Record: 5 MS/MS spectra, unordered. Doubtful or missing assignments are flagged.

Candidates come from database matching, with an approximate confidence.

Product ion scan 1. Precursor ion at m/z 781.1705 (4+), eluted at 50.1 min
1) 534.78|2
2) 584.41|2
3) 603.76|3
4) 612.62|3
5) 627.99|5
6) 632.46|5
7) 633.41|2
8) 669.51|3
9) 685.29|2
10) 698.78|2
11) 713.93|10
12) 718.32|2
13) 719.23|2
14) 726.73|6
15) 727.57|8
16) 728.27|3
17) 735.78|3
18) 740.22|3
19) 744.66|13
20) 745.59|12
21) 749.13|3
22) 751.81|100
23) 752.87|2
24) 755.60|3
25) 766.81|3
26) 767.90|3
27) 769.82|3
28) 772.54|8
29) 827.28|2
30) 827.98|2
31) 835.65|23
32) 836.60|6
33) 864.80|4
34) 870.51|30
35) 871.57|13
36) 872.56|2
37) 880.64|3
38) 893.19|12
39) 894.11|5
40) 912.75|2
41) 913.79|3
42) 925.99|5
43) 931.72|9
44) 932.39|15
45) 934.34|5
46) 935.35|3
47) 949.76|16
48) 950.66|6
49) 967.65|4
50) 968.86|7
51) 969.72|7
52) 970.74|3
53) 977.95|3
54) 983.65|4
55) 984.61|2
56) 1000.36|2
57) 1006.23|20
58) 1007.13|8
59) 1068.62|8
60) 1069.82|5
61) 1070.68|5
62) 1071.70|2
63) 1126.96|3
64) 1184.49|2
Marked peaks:
y5 632.46
y8 967.65
y9 1068.62
y14(2+) 835.65
y15(2+) 893.19
y16(2+) 949.76
y17(2+) 1006.23
y18(3+) 713.93
y19(3+) 751.81
b9 870.51
b10 983.65
y5 13C 633.41
b9 13C 871.57
b10 13C 984.61
Peptide candidates: {"GSALGKQLN[Deamidated]LKLLDNWDSVTSTFSKLRE": "more likely than not", "GSALGKQ[Deamidated]LNLKLLDNWDSVTSTFSKLRE": "less likely"}
Localization is not certain.
Taxon: Homo sapiens

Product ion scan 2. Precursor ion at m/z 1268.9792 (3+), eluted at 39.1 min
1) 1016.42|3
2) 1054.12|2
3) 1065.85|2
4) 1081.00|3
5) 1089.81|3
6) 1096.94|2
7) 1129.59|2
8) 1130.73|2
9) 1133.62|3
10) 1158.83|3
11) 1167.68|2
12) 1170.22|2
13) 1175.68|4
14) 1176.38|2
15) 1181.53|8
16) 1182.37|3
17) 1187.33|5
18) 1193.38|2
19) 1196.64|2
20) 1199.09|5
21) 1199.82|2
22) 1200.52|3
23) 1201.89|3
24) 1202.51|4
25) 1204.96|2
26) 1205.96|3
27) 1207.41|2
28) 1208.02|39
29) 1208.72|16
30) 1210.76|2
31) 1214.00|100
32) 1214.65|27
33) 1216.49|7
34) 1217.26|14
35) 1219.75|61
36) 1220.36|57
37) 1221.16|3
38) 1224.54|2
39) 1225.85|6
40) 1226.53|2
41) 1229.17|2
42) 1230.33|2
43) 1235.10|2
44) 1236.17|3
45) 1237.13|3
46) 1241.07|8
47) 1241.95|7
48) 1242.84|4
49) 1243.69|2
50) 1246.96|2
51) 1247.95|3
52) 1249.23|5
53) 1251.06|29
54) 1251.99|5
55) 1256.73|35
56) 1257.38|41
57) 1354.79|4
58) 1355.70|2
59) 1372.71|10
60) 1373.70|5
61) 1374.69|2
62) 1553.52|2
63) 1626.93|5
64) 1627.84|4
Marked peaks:
y12 1372.71
b11 1224.54
b14 1626.93
b31(3+) 1181.53
b32(3+) 1219.75
y12 13C 1373.70
b14 13C 1627.84
Peptide candidates: {"LQEKLSPLGEEMRDRARAHVDALRTHLAPYSDE at M+1": "highly likely"}
Modifications: none
Calculated mass: 3802.9173 Da
Taxon: Homo sapiens

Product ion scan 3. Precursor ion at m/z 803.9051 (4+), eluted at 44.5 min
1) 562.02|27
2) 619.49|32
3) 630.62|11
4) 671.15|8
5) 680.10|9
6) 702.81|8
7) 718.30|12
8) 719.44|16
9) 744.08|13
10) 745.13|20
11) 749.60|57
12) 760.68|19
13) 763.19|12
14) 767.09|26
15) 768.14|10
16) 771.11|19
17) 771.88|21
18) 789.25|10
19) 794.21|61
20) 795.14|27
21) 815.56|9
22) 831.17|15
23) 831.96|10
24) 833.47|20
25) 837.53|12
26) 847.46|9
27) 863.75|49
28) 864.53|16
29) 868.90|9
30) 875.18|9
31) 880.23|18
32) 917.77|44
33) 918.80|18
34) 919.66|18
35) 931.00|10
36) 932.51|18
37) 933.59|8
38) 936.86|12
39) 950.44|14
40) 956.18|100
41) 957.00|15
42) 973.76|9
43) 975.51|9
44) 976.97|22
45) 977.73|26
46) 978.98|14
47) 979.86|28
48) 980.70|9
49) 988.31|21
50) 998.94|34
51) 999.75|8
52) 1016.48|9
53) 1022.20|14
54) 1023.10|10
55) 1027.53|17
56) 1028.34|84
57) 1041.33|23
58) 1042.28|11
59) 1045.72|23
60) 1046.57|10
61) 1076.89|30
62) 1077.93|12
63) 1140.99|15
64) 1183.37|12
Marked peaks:
y5 719.44
y6 847.46
y7 975.51
y9(2+) 619.49
y13(2+) 863.75
y15(2+) 976.97
y16(2+) 1041.33
y17(2+) 1076.89
y19(3+) 794.21
y22(3+) 917.77
y23(3+) 956.18
y24(3+) 998.94
b7 833.47
b8 932.51
b12(2+) 680.10
b13(2+) 744.08
b17(2+) 988.31
b18(2+) 1045.72
b20(2+) 1183.37
b8 13C 933.59
Peptide candidates: {"MSKDLEEVKAKVQPYLDDFQKKWQEE at M+1": "almost certain"}
Modifications: none
Calculated mass: 3210.5907 Da
Taxon: Homo sapiens

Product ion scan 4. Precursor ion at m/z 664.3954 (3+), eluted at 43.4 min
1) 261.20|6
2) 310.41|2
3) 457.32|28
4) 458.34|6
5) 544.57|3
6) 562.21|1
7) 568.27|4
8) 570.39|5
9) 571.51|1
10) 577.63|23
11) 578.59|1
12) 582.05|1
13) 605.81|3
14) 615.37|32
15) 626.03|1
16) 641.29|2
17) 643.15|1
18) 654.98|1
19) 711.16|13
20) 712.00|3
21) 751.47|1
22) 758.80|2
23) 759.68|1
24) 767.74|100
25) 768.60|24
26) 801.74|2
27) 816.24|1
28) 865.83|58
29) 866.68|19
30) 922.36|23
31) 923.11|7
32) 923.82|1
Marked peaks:
y2 261.20
y4 457.32
y5 570.39
b13(2+) 711.16
b14(2+) 767.74
b15(3+) 544.57
b16(2+) 865.83
b16(3+) 577.63
b17(2+) 922.36
b17(3+) 615.37
b3-H2O 310.41
y4 13C 458.34
y5 13C 571.51
Peptide candidates: {"KAKPALEDLRQGLLPVLE at M+1": "highly likely"}
Modifications: none
Calculated mass: 1989.1623 Da
Taxon: Homo sapiens

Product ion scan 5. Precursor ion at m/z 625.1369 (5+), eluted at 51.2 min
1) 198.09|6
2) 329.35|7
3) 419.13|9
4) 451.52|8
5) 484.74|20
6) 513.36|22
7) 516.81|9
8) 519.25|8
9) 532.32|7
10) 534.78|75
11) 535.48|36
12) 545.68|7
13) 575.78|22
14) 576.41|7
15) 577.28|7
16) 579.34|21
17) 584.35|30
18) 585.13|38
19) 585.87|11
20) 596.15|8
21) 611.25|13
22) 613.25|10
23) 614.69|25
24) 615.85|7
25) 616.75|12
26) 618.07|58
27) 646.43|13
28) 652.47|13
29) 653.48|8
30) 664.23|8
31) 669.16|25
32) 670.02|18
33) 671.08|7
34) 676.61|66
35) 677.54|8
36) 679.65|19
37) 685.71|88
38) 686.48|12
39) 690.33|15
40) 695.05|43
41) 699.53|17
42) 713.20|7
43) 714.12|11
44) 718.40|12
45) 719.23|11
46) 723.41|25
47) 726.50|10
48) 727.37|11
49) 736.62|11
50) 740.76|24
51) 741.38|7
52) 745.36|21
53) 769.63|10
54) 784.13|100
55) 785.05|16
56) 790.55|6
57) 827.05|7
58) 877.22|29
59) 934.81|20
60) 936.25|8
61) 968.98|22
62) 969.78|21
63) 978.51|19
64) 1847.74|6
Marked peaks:
y9(2+) 534.78
y10(2+) 584.35
y15(3+) 596.15
y18(3+) 714.12
b4 329.35
b13(2+) 669.16
b14(2+) 726.50
b15(2+) 784.13
b16(2+) 877.22
b16(3+) 585.13
b17(2+) 934.81
b18(2+) 978.51
b18(3+) 652.47
y14-H2O(2+) 827.05
b3-H2O 198.09
b18-H2O(2+) 968.98
a8 727.37
b14(3+) or y8(2+) 484.74
b19(3+) or y12(2+) 685.71
Peptide candidates: {"GSALGKQLNLKLLDN[Deamidated]WDSVTSTFSKLRE": "about even", "GSALGKQ[Deamidated]LNLKLLDNWDSVTSTFSKLRE": "less likely", "GSALGKQLN[Deamidated]LKLLDNWDSVTSTFSKLRE": "less likely"}
Localization is not certain.
Taxon: Homo sapiens

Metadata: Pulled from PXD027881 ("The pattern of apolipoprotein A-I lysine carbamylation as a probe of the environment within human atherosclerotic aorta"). The sample was obtained from Homo sapiens. Recombinant apoA-I, lipid-poor or in reconstituted HDL, was carbamylated in vitro by the myeloperoxidase system or by cyanate. Carbamylated lysine sites were mapped to compare the enzymatic and non-enzymatic pathways. The patterns were then compared with apoA-I from human atherosclerotic aorta. Recombinant apoA-I digested in solution with GluC; peptides separated on C18 nanoLC (120 min gradient) and analysed on an Orbitrap Fusion Lumos or LTQ-Orbitrap Velos; label-free relative quantitation against a reference peptide. The protein sample was treated with Glu-C for digestion. Fragmentation: CID; instrument: Orbitrap Fusion Lumos. MS2 resolution: low (0.5 m/z tolerance).